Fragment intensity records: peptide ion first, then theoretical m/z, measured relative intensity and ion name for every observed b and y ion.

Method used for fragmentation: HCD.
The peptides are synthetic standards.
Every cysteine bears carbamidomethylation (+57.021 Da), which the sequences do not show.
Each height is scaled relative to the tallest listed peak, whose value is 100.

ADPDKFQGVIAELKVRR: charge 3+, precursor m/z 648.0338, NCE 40
175.119 64 y1
187.071 10 b2
279.695 3 y4²⁺
284.124 1 b3
331.220 3 y2
336.237 18 y5²⁺
400.759 4 y6²⁺
430.288 6 y3
436.277 8 y7²⁺
492.819 14 y8²⁺
542.353 7 y9²⁺
558.383 6 y4
570.864 50 y10²⁺
634.893 62 y11²⁺
671.468 11 y5
674.314 2 b6
708.428 100 y12²⁺
772.475 45 y13²⁺
800.510 6 y6
829.989 36 y14²⁺
871.547 11 y7
878.515 11 y15²⁺
984.631 13 y8
1083.700 2 y9
1140.721 6 y10
1268.780 2 y11

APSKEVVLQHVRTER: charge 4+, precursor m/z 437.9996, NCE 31
169.097 5 b2
175.119 16 y1
266.484 2 y6³⁺
281.159 1 y4²⁺
330.693 4 y5²⁺
346.865 6 y8³⁺
356.205 2 b7²⁺
379.888 3 y9³⁺
384.224 2 b4
399.222 25 y6²⁺
405.209 3 y3
463.252 50 y7²⁺
498.623 11 y12³⁺
513.267 4 b5
519.794 100 y8²⁺
527.634 17 y13³⁺
559.985 34 y14³⁺
561.310 3 y4
569.328 38 y9²⁺
612.335 11 b6
618.862 22 y10²⁺
683.383 36 y11²⁺
711.404 5 b7
747.431 7 y12²⁺
790.947 10 y13²⁺

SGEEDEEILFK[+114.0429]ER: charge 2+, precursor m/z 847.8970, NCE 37
145.061 22 b2
175.119 28 y1
274.103 30 b3
304.162 15 y2
403.146 10 b4
518.173 8 b5
546.299 35 y3
647.216 5 b6
693.368 74 y4
776.258 6 b7
806.452 100 y5
889.342 2 b8
919.536 60 y6
1048.579 46 y7
1177.621 32 y8
1292.648 32 y9
1421.691 12 y10

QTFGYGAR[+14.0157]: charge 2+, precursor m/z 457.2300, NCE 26
189.135 12 y1
230.114 15 b2
240.632 3 y4²⁺
260.172 5 y2
317.193 85 y3
342.677 15 y6²⁺
377.182 1 b3
480.257 42 y4
537.278 100 y5
684.346 84 y6
785.394 11 y7

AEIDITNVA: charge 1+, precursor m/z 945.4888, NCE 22
201.087 1 b2
314.171 2 b3
404.214 7 y4
429.198 13 b4
517.298 2 y5
542.282 20 b5
632.325 2 y6
643.330 14 b6
745.409 2 y7
757.373 15 b7
856.441 100 b8

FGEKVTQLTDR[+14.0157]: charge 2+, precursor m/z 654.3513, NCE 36
189.135 32 y1
205.097 18 b2
304.162 3 y2
334.140 12 b3
405.209 8 y3
462.235 7 b4
487.785 16 y8²⁺
518.293 13 y4
552.306 2 y9²⁺
561.303 19 b5
580.817 8 y10²⁺
646.352 15 y5
662.351 2 b6
747.400 100 y6
790.409 2 b7
846.468 70 y7
974.563 12 y8
1103.605 4 y9
1160.627 3 y10

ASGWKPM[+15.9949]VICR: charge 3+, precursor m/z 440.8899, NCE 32
159.076 21 b2
175.119 9 y1
335.150 6 y2
396.199 21 y6²⁺
448.234 10 y3
460.246 32 y7²⁺
547.302 10 y4
553.286 5 y8²⁺
581.797 16 y9²⁺
625.313 16 y10²⁺
694.337 5 y5
774.360 3 b7
791.390 100 y6
919.485 6 y7

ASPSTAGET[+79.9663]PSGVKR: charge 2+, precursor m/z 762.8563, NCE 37
159.076 5 b2
175.119 18 y1
303.214 10 y2
459.304 11 y4
541.255 5 y10²⁺
591.779 7 y11²⁺
643.389 100 y6
683.822 14 y13²⁺
824.403 5 y7
1010.467 16 y9
1081.504 10 y10
1182.551 5 y11

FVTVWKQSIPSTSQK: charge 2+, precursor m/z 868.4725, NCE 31
147.113 5 y1
247.144 18 b2
275.171 5 y2
348.192 25 b3
362.203 11 y3
447.260 9 b4
463.251 6 y4
550.283 5 y5
552.306 5 y10²⁺
633.340 9 b5
637.351 2 b11²⁺
645.346 9 y11²⁺
647.336 100 y6
694.880 5 y12²⁺
745.404 19 y13²⁺
760.420 10 y7
761.434 5 b6
795.420 2 b14²⁺
847.452 20 y8
889.493 10 b7
975.511 25 y9
976.525 13 b8
1089.609 11 b9
1103.605 31 y10
1289.685 29 y11
1388.753 5 y12
1489.801 7 y13

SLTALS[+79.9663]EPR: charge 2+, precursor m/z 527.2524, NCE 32
175.119 14 y1
201.123 100 b2
272.172 83 y2
302.171 28 b3
341.152 17 y5²⁺
373.208 9 b4
376.671 12 y6²⁺
401.214 14 y3
427.194 17 y7²⁺
568.213 28 y4
681.297 14 y5
752.334 33 y6
853.382 47 y7

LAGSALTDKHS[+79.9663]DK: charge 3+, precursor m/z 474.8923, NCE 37
147.113 86 y1
185.128 100 b2
242.150 16 b3
262.140 29 y2
329.182 27 b4
400.219 15 b5
429.138 12 y3
694.292 14 y5
910.367 26 y7
1023.451 13 y8

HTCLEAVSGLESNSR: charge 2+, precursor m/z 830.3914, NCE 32
175.119 12 y1
239.114 100 b2
262.151 4 y2
399.145 13 b3
463.226 31 y4
512.229 14 b4
592.269 6 y5
641.271 24 b5
712.308 18 b6
762.374 33 y7
811.377 19 b7
849.406 94 y8
898.409 5 b8
948.474 41 y9
1019.512 69 y10
1148.554 61 y11
1261.638 40 y12
1421.669 98 y13
1522.717 51 y14